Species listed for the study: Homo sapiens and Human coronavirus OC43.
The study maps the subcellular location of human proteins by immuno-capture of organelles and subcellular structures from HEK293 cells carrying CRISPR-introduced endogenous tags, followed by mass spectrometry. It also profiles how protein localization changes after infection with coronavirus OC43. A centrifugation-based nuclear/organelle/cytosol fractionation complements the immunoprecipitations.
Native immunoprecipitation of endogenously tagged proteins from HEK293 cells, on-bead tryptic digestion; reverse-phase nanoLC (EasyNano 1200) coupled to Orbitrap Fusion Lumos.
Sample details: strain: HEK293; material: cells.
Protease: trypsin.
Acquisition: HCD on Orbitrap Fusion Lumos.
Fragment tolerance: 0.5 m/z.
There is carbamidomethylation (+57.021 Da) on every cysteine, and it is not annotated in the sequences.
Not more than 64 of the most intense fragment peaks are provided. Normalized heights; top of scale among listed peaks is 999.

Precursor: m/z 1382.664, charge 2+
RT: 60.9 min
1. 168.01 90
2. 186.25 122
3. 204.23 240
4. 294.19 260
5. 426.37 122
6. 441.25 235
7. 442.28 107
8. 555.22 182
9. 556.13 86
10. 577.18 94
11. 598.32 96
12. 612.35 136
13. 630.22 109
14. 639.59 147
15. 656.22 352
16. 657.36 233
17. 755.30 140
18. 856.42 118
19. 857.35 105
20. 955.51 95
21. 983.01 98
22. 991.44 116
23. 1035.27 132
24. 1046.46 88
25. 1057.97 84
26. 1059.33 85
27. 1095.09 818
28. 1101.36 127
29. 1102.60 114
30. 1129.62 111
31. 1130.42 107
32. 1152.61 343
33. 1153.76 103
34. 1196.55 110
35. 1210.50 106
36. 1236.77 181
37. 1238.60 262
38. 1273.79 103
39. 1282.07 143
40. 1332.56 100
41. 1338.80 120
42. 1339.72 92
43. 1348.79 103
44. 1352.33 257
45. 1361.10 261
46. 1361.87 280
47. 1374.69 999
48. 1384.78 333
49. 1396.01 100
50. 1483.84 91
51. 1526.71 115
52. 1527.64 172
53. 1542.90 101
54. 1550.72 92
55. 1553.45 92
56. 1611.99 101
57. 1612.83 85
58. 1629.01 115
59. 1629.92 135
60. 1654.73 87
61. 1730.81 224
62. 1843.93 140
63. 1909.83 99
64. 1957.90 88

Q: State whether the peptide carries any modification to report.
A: None to report.

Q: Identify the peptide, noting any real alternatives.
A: TTSGDDACNLTSFRPATLTVTNFFK
Probability correct: 0.99
Not ruled out: none close

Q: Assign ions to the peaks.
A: y(2)+ 294.19, y(3)+ 441.25, y(4)+ 555.22, y(4)+ isotope 556.13, b(6)+ 577.18, b(7)-H2O+ 630.22, y(5)+ 656.22, y(6)+ 755.30, y(7)+ 856.42, b(10)+ 1035.27, y(18)++ 1059.33, y(11)+ 1238.60, b(13)-H2O+ 1352.33, b(14)+ 1526.71, y(14)+ 1629.01, y(14)+ isotope 1629.92